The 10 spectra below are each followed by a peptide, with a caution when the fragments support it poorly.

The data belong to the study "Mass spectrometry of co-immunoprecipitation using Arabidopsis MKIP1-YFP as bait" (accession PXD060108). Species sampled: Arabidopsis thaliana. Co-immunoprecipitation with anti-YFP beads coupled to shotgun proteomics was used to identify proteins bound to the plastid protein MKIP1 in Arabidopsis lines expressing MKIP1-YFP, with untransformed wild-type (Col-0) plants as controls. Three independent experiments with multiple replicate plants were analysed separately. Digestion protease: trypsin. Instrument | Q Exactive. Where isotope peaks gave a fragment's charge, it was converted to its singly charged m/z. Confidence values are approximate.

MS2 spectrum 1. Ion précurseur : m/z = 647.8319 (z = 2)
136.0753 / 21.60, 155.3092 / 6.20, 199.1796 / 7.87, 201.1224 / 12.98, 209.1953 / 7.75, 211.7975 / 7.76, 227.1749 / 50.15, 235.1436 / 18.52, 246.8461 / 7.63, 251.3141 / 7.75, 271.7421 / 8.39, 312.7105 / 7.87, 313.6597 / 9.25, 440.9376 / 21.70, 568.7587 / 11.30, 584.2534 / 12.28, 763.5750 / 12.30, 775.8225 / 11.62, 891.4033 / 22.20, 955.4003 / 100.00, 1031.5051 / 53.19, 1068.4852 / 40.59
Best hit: LLISSATM(+15.99)DAEK - low
Ions assigned:
955.4003  y9
1068.4852  y10
227.1749  b2
891.4033  y9-CH4SO
199.1796  a2
201.1224  int IS

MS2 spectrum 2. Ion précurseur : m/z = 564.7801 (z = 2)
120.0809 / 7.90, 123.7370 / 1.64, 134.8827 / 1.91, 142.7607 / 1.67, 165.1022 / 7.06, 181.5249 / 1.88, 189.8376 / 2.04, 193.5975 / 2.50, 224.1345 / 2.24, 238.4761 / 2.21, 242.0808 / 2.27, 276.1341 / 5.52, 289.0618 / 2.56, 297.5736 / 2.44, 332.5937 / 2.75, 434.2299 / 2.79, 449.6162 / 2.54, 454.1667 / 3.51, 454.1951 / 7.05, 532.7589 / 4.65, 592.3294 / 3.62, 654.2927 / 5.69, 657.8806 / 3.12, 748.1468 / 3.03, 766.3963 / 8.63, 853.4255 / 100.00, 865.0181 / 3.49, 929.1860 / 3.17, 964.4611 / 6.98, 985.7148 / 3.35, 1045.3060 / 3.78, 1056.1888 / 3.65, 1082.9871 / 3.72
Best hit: FQSSSSASTVK - fairly high
Ions assigned:
592.3294  y6
766.3963  y8
853.4255  y9
276.1341  b2
964.4611  y10-NH3
120.0809  imm(F)

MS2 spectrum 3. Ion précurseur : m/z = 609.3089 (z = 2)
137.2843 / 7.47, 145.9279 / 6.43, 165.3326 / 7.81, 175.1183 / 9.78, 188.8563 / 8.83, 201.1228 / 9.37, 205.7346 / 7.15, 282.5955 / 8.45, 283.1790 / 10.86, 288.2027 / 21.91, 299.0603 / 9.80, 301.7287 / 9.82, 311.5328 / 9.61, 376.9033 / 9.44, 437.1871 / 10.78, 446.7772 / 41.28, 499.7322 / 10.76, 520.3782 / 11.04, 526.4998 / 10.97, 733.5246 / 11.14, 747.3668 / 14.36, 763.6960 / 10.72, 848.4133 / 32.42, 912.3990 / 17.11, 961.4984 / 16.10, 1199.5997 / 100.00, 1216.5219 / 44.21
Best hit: QQLTNTEDIR - high
Ions assigned:
175.1183  y1
288.2027  y2
747.3668  y6
848.4133  y7
961.4984  y8
912.3990  b8-H2O

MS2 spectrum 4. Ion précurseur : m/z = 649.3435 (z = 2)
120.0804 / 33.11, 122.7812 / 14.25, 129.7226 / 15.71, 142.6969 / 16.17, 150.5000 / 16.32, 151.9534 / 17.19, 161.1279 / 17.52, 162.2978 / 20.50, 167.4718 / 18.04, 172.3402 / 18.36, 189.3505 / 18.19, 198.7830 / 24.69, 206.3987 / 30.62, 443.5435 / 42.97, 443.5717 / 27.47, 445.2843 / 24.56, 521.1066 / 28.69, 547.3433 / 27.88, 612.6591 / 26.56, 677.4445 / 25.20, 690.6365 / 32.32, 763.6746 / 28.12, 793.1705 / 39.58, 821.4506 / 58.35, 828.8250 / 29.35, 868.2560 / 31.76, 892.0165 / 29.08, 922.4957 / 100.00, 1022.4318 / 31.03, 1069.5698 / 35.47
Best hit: EVFTTFLDVAR - fairly high
Ions assigned:
821.4506  y7
922.4957  y8
1069.5698  y9
120.0804  imm(F)

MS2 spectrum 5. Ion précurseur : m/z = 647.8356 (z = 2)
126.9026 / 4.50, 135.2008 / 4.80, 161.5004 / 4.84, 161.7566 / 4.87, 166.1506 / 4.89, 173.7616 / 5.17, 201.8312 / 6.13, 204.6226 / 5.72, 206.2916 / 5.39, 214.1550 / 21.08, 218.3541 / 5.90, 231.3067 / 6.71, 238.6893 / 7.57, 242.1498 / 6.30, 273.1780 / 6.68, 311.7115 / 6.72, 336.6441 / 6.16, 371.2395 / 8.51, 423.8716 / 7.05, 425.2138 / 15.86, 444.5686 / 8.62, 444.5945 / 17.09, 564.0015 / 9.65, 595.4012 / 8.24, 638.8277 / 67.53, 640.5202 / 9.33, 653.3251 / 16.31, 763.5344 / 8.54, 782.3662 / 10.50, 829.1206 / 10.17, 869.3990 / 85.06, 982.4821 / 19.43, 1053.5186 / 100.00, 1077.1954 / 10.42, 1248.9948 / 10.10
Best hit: QLALSEIDYSR - high
Ions assigned:
425.2138  y3
653.3251  y5
782.3662  y6
869.3990  y7
982.4821  y8
1053.5186  y9
242.1498  b2
214.1550  a2
638.8277  prec-H2O^2

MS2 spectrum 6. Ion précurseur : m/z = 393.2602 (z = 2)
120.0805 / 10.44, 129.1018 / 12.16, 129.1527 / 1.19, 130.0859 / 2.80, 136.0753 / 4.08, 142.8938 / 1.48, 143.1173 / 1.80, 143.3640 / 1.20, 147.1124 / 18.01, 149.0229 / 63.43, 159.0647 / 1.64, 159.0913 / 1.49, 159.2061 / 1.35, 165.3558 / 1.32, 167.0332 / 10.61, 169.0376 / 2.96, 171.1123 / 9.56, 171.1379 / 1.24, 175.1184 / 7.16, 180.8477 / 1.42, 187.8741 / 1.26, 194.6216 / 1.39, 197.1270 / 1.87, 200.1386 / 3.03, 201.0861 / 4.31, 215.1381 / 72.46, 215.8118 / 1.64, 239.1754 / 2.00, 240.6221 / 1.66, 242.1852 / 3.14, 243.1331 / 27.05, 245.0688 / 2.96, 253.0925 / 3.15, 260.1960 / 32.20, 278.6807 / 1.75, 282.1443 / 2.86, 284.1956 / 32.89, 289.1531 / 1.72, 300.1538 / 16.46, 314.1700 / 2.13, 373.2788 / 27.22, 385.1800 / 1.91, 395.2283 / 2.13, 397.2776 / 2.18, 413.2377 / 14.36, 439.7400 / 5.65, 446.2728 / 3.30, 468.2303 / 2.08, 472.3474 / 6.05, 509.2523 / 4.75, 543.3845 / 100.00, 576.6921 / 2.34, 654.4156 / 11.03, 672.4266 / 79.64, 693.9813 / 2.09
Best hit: LEAVLLK - high
Ions assigned:
147.1124  y1
260.1960  y2
373.2788  y3
472.3474  y4
543.3845  y5
672.4266  y6
243.1331  b2
314.1700  b3
413.2377  b4
129.1018  y1-H2O
130.0859  y1-NH3
242.1852  y2-H2O
654.4156  y6-H2O
395.2283  b4-H2O
215.1381  a2
143.1173  int AV-CO
171.1123  int AV
201.0861  int EA
282.1443  int EAV-H2O
284.1956  int AVL
300.1538  int EAV
397.2776  int AVLL

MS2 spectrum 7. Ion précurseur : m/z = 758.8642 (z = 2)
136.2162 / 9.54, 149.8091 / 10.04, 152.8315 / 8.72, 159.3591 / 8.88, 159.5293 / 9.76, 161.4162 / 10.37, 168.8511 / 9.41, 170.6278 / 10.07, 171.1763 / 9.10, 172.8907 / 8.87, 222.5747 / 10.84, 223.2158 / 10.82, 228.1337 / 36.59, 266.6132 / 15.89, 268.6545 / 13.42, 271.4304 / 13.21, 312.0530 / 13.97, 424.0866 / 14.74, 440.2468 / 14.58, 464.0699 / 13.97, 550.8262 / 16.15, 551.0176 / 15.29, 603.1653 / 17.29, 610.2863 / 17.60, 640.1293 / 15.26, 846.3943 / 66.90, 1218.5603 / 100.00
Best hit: NIAPSSTPSAGETER - low
Ions assigned:
846.3943  y8
1218.5603  y12
228.1337  b2

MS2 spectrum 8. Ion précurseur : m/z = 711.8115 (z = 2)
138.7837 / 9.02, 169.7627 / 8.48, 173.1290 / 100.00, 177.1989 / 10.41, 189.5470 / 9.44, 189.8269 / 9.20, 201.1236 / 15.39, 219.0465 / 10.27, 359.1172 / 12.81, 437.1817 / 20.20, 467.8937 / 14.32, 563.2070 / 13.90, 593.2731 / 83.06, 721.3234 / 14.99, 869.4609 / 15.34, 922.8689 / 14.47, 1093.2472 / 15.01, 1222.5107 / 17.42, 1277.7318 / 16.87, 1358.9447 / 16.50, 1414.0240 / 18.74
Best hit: TVEEENQGVM(+15.99)DR - fairly high
Ions assigned:
437.1817  y3
593.2731  y5
721.3234  y6
1222.5107  y10
201.1236  b2
173.1290  a2

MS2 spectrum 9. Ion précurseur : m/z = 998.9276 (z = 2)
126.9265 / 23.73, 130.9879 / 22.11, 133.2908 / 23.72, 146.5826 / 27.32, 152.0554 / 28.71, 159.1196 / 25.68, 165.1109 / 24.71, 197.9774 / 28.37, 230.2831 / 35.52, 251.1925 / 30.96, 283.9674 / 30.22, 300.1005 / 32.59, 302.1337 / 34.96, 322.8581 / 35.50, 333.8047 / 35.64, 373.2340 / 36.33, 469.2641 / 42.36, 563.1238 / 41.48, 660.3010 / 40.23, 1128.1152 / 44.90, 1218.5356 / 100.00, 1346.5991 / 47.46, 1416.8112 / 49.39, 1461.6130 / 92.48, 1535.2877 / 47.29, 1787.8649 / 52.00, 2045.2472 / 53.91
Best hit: SDVFSDQSNVEENGNGNGK - fairly high
Ions assigned:
660.3010  y7
1218.5356  y12
1346.5991  y13
1461.6130  y14
302.1337  b3

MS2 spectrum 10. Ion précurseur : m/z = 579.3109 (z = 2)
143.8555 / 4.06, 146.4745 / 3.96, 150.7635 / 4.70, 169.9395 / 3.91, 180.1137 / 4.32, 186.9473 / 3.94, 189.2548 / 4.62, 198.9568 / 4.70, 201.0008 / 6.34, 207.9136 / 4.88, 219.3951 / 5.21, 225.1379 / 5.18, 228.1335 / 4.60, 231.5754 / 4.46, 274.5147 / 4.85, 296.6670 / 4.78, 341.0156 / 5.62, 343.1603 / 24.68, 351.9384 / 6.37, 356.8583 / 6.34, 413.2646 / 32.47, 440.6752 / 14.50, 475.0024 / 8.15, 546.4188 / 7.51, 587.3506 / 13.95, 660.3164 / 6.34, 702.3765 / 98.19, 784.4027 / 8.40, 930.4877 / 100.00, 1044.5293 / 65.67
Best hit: INDIDVEALR - high
Ions assigned:
587.3506  y5
702.3765  y6
930.4877  y8
1044.5293  y9
228.1335  b2
343.1603  b3